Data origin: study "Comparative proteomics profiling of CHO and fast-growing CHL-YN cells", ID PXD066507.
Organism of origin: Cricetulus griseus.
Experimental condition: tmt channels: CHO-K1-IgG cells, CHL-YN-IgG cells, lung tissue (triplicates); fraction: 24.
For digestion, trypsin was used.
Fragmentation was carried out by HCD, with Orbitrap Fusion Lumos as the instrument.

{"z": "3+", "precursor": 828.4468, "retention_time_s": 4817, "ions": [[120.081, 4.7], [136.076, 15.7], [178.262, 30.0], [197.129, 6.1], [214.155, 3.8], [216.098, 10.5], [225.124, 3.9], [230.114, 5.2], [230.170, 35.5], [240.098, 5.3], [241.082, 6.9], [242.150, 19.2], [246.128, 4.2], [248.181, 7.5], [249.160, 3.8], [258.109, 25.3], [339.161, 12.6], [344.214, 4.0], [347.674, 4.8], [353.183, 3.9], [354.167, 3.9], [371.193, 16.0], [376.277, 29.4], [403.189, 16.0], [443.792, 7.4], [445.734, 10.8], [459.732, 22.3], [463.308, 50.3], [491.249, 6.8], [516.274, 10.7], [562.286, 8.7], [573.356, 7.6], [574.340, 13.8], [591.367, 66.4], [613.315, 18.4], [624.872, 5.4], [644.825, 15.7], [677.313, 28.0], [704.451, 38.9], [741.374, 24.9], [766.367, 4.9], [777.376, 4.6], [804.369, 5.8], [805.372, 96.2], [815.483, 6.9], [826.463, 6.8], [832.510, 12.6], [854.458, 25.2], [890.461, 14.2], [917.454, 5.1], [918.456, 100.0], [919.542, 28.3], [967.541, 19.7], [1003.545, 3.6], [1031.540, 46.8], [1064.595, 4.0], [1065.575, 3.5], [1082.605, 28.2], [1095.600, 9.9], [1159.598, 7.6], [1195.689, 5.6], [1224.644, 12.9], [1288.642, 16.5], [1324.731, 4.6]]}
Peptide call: (tmt)-NM(ox)ADQIIQEIYSQIQSK(tmt) 0.99
PTMs: a TMT 6/10/11-plex tag on the N-terminus, oxidation on M2 and a TMT 6/10/11-plex tag on K17 | Formula: C102[13C]8H181N25[15N]2O35S | Precursor error: +1.7 ppm | Bonds covered: 16 of 16 | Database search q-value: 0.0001 | Organism: Cricetulus griseus | Order not shown by the fragments: none
Matched peaks: y1 = 376.277, y2 = 463.308, y3 = 591.367, y4 = 704.451, y5 = 832.510, y6 = 919.542, y7 = 1082.605, y8 = 1195.689, y9 = 1324.731, b1 = 344.214, b2 = 491.249, b3 = 562.286, b4 = 677.313, b5 = 805.372, b6 = 918.456, b7 = 1031.540, b8 = 1159.598, b9 = 1288.642, y3-H2O = 573.356, y3-NH3 = 574.340, y5-NH3 = 815.483, y7-H2O = 1064.595, y7-NH3 = 1065.575, b4-CH4SO = 613.315, b5-CH4SO = 741.374, b6-CH4SO = 854.458, b7-CH4SO = 967.541, b8-CH4SO = 1095.600, b9-CH4SO = 1224.644, a5 = 777.376, a6 = 890.461, a7 = 1003.545, int(QI-CO) = 214.155, int(SQ) = 216.098, int(QE-CO) = 230.114, int(QE-H2O) = 240.098, int(QI) = 242.150, int(QE) = 258.109, int(IQE-H2O) = 353.183, int(IQE) = 371.193, Imm-Y = 136.076, whole tag = 230.170